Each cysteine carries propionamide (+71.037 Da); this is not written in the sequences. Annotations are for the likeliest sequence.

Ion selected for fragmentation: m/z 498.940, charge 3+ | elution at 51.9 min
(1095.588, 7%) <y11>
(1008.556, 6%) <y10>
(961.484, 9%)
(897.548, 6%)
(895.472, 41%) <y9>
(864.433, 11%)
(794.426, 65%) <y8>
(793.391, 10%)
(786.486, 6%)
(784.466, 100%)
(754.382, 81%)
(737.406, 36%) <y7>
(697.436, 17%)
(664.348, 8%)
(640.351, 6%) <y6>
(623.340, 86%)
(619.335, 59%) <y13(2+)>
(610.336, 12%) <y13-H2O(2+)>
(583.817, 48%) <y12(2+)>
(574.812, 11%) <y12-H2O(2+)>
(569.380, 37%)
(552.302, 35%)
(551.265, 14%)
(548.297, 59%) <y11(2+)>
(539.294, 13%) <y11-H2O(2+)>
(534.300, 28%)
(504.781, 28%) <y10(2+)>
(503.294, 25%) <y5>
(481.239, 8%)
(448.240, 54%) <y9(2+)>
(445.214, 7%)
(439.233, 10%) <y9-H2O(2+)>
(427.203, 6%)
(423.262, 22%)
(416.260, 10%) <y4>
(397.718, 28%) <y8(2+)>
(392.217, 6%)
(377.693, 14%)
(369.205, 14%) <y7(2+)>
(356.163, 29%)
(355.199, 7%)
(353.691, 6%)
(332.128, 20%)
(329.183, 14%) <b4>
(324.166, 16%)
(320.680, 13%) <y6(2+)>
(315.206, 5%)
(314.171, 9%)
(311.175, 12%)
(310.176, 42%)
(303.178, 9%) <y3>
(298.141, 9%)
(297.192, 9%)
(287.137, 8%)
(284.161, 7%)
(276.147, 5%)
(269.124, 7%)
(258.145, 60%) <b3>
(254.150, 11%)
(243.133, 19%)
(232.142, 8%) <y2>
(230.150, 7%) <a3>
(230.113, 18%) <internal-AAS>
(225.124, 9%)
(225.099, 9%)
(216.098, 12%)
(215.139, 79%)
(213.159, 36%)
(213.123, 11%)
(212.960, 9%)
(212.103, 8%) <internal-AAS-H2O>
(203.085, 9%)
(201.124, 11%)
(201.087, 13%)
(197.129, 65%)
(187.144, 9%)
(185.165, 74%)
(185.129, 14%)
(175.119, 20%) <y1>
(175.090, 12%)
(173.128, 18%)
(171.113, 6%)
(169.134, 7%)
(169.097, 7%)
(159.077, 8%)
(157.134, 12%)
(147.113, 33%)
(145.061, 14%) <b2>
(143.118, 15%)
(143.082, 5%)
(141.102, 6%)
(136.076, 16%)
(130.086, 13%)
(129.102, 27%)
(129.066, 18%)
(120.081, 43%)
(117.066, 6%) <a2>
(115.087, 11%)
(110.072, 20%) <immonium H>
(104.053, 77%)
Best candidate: SGLAASLTGPHSIAGR (0.99)
Modifications: none
Explained intensity: 34%
Backbone bonds with an ion: 14 of 15
Protein's organism: Bos taurus
Observed mass: 1493.798 Da
Order taken from the database: S1-G2
Further peaks fit a co-eluting peptide: EIMAEIYK [z=2] - y1 147.113, b2 243.133, y2 310.176, y3 423.262, b4 445.214, y4 552.302, y5 623.340, y6 754.382

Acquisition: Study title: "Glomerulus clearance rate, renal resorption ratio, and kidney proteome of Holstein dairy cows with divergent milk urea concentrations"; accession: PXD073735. The analysed material came from Bos taurus. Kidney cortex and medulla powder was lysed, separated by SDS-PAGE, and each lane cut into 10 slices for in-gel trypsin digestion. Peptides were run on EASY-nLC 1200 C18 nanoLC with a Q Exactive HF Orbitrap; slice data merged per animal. Digested with trypsin. MS/MS acquired on Q Exactive HF.